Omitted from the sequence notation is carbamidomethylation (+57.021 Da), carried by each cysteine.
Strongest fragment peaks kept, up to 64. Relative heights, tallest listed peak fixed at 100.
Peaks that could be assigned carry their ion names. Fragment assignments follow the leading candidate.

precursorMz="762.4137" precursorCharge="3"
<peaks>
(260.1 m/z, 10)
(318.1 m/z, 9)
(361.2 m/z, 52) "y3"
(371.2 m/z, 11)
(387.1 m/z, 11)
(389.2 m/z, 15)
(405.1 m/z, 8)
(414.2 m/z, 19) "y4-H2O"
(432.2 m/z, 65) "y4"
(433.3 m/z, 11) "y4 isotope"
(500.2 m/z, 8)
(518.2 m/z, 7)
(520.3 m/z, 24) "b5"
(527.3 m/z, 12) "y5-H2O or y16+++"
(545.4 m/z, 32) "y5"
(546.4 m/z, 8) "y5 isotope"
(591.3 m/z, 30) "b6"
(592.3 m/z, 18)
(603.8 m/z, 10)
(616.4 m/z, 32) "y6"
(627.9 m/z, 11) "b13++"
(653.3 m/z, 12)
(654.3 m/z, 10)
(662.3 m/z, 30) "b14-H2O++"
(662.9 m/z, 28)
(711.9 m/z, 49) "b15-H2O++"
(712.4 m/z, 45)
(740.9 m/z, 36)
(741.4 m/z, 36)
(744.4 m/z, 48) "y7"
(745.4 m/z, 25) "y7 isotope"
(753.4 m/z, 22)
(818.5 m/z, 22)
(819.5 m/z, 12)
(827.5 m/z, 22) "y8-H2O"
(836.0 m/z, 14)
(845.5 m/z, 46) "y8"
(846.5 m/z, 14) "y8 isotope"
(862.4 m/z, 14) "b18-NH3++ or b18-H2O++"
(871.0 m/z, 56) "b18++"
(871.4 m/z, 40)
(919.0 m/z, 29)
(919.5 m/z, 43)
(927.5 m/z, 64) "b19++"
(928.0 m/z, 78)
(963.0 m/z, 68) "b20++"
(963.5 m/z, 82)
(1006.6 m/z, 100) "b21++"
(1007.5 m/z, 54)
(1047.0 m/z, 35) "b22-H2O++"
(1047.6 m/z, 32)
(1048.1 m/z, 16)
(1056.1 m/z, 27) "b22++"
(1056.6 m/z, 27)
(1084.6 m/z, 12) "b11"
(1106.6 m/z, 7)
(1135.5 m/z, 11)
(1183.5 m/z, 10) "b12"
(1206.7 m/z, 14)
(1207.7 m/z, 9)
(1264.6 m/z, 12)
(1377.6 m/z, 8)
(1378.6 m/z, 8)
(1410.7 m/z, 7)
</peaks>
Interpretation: VTVYGADHAGIVASVTQALASVR
Certainty: near certain
Modifications: none; Intensity explained: 53%; Backbone bonds with an ion: 13 of 22; Source protein: Amino acid-binding protein (BAE27_14000, A0A1E7YJC7); Observed mass: 2284.219 Da; Residues whose order the peaks leave open: V1-G5, D7-I11, S14-V15

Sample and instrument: The analysed material came from Acidithiobacillus caldus. Experimental condition: material: planktonic cells. Proteins were digested with trypsin. The instrument in this experiment was LTQ Orbitrap Elite. Fragment m/z values are accurate only to about 0.5.